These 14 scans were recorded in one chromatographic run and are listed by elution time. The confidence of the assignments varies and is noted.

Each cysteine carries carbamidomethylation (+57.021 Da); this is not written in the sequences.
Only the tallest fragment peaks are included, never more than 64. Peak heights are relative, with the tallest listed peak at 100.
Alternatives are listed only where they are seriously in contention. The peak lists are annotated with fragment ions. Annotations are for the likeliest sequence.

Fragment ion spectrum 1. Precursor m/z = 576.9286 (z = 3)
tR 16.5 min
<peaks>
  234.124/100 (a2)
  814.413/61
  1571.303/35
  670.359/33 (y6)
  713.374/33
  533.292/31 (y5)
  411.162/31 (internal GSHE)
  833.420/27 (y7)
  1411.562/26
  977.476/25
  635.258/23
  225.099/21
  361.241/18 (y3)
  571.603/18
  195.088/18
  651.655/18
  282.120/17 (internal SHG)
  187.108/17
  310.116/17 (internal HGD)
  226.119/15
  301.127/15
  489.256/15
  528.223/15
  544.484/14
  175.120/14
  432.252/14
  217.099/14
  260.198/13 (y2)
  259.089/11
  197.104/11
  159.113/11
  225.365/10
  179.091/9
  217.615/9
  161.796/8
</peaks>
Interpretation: NFSHGSHEYHGDTIK
Est. probability: 90%
Competing matches: none
Calculated monoisotopic mass: 1727.7652 Da | Share of listed intensity explained: 38% | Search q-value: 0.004 | Stretches of unproven order: N1-E8, G11-D12, I14-K15

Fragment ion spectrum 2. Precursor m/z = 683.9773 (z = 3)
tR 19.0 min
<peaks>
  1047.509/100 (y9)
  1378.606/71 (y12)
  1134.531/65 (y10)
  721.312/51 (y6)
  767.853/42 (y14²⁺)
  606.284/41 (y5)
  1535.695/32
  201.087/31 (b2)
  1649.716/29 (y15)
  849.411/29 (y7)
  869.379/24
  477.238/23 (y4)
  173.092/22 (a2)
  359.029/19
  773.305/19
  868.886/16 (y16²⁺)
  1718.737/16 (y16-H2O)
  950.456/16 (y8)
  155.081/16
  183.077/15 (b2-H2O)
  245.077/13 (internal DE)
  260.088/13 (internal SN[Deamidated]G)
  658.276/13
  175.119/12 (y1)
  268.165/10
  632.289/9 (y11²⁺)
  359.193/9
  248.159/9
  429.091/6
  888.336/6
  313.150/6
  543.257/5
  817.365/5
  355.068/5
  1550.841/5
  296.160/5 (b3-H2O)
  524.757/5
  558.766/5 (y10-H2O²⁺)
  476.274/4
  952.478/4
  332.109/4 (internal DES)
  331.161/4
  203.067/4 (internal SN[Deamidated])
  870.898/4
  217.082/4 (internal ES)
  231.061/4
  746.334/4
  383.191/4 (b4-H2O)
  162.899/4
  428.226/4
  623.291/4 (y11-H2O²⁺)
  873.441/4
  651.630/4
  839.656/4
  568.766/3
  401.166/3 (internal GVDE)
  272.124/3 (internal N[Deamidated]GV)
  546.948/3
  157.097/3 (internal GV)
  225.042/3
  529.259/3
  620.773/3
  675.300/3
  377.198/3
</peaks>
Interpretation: EAISN[Deamidated]GVDESPTKDESSQR
Est. probability: 90%
Competing matches: none
Calculated monoisotopic mass: 2048.9134 Da | Share of listed intensity explained: 72% | Stretches of unproven order: E1-A2, G6-V7, S16-Q18

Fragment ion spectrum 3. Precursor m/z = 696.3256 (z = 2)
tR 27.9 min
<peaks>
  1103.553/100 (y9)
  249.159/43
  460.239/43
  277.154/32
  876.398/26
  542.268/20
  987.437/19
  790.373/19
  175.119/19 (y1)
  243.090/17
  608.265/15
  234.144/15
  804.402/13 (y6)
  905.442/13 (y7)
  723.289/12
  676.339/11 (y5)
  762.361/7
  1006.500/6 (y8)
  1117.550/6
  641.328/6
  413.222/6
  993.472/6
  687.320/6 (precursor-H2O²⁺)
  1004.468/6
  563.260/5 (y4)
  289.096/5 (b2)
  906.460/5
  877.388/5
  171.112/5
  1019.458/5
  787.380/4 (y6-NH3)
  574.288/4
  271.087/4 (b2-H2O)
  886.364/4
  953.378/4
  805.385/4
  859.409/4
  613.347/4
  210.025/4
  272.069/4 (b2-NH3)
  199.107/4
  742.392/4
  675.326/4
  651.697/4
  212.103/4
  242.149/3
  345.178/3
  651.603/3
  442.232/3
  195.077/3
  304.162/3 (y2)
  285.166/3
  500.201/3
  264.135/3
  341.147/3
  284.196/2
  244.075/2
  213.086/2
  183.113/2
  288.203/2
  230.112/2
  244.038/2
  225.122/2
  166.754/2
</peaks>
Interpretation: QCPTTQICVER
Est. probability: 99%
Competing matches: none
Calculated monoisotopic mass: 1390.6333 Da | Share of listed intensity explained: 32% | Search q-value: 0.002 | Stretches of unproven order: Q1-C2, C8-V9

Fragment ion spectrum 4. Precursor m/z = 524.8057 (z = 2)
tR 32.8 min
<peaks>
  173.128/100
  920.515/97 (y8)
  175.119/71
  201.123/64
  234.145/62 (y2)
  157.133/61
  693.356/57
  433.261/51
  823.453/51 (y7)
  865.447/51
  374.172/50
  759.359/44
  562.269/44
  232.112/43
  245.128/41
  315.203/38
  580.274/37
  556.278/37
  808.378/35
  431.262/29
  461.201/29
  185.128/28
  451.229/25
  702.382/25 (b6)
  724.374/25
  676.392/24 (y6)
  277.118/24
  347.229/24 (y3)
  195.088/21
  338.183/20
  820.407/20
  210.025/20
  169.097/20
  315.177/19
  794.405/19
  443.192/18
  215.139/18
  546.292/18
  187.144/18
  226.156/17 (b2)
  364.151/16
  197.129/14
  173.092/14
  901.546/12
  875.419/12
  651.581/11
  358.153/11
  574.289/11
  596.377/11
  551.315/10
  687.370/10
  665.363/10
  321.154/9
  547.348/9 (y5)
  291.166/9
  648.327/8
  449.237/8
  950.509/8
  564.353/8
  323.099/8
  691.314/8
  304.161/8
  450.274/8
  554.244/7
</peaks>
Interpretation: KPFESILSK
Est. probability: 99%
Competing matches: none
Calculated monoisotopic mass: 1047.5964 Da | Share of listed intensity explained: 18% | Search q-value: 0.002 | Stretches of unproven order: S5-I6, S8-K9

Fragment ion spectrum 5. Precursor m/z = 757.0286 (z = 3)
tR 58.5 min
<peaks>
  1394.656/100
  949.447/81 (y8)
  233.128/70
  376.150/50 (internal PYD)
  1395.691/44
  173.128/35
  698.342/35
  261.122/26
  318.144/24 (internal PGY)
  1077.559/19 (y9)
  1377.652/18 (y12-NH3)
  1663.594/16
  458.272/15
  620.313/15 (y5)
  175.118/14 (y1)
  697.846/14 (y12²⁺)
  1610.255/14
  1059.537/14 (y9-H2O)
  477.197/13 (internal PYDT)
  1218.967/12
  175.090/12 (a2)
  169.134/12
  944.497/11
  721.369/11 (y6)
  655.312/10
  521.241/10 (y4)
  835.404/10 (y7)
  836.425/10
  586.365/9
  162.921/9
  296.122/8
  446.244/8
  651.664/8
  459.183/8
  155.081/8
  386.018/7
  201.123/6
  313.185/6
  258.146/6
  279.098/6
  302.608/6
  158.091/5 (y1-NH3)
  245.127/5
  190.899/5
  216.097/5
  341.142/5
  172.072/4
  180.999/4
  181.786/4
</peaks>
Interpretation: AMPYDTPVPGYKNNTVNTMR
Est. probability: 90%
Competing matches: none
Calculated monoisotopic mass: 2268.0667 Da | Share of listed intensity explained: 37% | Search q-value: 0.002 | Stretches of unproven order: A1-V8, P9-Y11, N17-M19

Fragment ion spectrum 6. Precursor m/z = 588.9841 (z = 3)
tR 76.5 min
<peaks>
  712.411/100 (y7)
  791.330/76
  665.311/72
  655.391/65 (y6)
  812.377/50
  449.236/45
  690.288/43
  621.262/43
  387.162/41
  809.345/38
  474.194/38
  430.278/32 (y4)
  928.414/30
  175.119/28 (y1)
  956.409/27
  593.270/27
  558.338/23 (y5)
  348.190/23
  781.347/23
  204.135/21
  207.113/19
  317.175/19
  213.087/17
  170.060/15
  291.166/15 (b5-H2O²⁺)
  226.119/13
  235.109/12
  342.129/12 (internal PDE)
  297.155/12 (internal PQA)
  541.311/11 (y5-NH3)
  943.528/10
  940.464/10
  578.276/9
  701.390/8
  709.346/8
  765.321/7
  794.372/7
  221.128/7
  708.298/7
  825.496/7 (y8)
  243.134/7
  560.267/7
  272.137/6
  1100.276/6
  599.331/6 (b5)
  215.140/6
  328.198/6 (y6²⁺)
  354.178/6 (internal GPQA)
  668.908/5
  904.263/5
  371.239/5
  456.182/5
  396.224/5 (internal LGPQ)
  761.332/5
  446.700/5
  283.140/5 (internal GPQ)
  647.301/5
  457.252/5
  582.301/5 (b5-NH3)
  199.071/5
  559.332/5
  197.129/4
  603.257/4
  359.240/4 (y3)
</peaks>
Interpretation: WGKLNPDELGPQALAR
Est. probability: 99%
Competing matches: none
Calculated monoisotopic mass: 1763.9319 Da | Share of listed intensity explained: 28% | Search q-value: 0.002 | Stretches of unproven order: W1-N5, P6-E8, L14-A15

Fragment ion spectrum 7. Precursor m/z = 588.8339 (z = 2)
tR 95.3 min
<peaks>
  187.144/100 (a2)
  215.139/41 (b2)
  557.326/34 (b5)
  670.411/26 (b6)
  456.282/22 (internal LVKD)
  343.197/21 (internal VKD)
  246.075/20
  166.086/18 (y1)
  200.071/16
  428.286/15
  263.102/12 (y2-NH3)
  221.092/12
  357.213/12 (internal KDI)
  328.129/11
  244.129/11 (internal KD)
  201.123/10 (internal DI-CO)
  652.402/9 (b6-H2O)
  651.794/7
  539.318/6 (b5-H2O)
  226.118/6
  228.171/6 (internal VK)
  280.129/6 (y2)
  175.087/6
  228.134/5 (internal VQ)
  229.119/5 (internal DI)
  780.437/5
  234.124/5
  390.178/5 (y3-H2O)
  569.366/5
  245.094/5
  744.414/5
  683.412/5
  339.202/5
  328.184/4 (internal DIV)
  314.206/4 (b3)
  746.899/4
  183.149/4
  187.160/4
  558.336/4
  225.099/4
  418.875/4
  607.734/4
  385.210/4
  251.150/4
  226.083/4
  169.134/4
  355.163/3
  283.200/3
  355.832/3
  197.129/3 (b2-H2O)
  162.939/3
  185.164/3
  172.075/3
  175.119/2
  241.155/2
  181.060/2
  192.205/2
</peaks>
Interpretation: TLVKDIVQNF
Est. probability: 99%
Competing matches: none
Calculated monoisotopic mass: 1175.6550 Da | Share of listed intensity explained: 65% | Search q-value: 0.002 | Stretches of unproven order: T1-L2, K4-D5, V7-Q8

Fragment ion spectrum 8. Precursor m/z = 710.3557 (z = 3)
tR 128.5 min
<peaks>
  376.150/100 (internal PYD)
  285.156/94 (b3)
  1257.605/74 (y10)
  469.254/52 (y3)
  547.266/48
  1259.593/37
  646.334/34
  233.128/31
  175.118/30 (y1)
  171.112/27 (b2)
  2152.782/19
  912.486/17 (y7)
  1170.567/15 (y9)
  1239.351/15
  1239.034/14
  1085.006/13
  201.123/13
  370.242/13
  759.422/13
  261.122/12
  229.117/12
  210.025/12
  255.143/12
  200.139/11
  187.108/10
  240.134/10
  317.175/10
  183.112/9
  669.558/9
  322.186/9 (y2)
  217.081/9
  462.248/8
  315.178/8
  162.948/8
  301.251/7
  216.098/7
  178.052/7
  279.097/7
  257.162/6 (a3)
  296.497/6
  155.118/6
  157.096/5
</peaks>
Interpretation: LGNLPYDVSEESIKDFFR
Est. probability: 90%
Competing matches: none
Calculated monoisotopic mass: 2128.0477 Da | Share of listed intensity explained: 49% | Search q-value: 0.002 | Stretches of unproven order: L1-G2, L4-V8, S12-D15

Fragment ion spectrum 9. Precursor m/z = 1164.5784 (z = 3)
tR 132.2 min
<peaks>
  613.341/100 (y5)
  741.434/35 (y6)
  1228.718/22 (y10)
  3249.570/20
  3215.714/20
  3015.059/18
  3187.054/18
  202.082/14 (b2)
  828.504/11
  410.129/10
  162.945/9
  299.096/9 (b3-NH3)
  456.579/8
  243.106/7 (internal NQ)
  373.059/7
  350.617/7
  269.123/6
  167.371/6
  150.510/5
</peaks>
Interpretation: SNNQFLNATVDTQFIDENPDLFNLKPVQNR
Est. probability: 60%
Competing matches: none

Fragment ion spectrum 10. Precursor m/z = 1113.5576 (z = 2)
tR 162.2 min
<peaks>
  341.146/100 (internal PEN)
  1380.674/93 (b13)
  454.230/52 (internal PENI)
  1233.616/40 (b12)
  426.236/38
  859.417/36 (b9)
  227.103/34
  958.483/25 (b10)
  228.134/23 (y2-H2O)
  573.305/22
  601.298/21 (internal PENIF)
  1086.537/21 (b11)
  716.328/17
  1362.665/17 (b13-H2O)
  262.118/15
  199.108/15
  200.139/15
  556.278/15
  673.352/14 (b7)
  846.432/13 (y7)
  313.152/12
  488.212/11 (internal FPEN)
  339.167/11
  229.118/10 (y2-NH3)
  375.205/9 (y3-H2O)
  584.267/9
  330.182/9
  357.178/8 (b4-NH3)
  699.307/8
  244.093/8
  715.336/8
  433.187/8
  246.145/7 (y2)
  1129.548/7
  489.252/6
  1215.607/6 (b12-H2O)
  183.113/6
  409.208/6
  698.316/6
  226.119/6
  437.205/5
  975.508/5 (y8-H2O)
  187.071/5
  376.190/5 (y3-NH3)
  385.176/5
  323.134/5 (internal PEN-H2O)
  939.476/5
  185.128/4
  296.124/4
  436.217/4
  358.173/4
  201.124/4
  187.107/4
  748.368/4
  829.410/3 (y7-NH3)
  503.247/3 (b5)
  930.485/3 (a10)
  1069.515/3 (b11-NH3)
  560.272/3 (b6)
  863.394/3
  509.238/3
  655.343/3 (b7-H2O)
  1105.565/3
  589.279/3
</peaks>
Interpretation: KGSTEGLGEVQFFPENIFNL
Est. probability: 90%
Competing matches: none
Calculated monoisotopic mass: 2225.1004 Da | Share of listed intensity explained: 61% | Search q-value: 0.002 | Stretches of unproven order: K1-E5, G8-E9, P14-F18, N19-L20

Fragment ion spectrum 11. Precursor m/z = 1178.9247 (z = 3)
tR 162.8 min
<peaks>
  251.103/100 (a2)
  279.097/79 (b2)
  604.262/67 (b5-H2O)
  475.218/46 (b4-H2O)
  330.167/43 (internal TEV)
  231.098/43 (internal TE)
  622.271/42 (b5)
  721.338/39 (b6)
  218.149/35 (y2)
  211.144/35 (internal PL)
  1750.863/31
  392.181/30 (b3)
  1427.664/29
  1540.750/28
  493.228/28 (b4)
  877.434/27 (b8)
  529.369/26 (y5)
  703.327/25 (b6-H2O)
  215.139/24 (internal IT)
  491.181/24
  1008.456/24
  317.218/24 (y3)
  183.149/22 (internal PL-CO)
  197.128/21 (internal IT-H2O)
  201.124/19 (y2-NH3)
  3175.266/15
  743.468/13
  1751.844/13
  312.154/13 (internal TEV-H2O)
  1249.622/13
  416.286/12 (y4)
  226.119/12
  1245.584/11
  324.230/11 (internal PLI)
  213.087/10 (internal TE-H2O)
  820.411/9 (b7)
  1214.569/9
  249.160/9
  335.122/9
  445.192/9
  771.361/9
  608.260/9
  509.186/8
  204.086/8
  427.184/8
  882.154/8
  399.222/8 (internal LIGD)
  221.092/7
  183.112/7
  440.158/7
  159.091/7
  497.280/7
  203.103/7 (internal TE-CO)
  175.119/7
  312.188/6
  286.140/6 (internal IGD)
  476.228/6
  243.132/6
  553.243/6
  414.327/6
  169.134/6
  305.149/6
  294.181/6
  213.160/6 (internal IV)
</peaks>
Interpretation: DYITEVVGCSMPLIGDQQDEDRALIADIVVAK with an M+1 precursor
Est. probability: 90%
Competing matches: none
Calculated monoisotopic mass: 3532.7429 Da | Share of listed intensity explained: 69% | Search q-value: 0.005 | Stretches of unproven order: D1-Y2, C9-D27, A31-K32

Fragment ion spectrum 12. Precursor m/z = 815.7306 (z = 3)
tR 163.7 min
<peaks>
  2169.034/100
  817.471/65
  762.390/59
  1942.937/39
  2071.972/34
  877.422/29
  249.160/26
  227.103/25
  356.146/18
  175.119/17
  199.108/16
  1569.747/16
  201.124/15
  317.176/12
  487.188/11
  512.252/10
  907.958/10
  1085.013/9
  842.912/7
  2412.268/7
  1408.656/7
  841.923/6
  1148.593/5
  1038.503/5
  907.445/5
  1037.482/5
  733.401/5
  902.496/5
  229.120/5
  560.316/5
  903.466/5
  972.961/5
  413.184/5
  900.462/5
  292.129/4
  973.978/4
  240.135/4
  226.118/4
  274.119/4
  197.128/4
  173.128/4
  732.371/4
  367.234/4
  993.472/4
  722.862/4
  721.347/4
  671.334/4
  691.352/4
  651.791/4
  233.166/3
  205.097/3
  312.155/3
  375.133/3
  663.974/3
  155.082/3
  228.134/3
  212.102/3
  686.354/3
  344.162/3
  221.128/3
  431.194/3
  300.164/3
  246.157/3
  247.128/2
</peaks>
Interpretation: not identified

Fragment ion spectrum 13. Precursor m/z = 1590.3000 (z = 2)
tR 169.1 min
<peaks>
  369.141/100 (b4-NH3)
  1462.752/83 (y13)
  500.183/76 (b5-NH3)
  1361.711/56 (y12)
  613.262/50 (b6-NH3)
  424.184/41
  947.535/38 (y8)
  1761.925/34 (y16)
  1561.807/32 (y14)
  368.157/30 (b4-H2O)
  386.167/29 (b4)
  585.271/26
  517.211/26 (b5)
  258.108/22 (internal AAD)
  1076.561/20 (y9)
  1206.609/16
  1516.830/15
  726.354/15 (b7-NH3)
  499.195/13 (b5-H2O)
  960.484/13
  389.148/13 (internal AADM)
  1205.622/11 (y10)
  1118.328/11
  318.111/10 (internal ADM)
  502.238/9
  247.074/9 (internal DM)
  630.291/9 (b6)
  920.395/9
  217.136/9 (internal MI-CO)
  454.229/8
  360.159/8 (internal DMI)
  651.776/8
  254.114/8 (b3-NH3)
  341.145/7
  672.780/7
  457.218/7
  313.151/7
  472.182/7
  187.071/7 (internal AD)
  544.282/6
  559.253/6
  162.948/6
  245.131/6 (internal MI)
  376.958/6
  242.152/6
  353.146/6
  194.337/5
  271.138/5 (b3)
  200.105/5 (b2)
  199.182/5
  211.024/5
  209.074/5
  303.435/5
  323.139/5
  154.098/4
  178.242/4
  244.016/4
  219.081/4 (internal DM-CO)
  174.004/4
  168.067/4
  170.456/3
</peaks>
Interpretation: QAADMILLDDNFASIVTGVEEGRLIFDNL
Est. probability: 90%
Competing matches: none
Calculated monoisotopic mass: 3178.5856 Da | Share of listed intensity explained: 72% | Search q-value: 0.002 | Stretches of unproven order: Q1-A2, L7-A13, S14-I15, G18-V19, G22-L29

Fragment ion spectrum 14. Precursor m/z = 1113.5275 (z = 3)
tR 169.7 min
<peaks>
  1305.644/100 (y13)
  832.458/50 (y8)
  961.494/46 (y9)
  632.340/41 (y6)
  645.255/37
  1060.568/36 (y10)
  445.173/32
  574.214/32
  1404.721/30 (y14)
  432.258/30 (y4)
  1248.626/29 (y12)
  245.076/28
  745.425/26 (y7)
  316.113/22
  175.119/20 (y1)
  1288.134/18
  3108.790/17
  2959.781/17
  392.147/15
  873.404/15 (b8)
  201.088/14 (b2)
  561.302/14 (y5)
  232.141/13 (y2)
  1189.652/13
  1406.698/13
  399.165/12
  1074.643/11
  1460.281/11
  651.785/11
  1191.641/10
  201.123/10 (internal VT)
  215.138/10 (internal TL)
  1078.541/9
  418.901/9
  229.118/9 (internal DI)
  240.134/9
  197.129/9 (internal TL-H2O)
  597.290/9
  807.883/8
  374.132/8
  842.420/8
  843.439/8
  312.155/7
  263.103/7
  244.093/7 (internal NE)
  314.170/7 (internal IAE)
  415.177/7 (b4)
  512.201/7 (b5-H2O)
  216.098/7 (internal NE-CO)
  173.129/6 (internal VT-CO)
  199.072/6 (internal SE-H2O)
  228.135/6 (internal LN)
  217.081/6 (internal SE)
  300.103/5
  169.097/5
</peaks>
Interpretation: EAVDDIMVTLNEAASEGGMVGGMVESIAESIGR with an M+1 precursor
Est. probability: 90%
Competing matches: none
Calculated monoisotopic mass: 3336.5524 Da | Share of listed intensity explained: 59% | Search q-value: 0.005 | Stretches of unproven order: E1-A2, V3-D4, D5-V8, T9-M19, G22-M23, S30-I31

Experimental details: Tissue lysis, acetone precipitation, reduction and alkylation, trypsin digestion, ZipTip C18 cleanup; nano-LC on a 50 cm PepMap C18 column with a Q Exactive, data-dependent top-10 HCD, label-free quantification. Enzyme: trypsin. Which instrument? Q Exactive.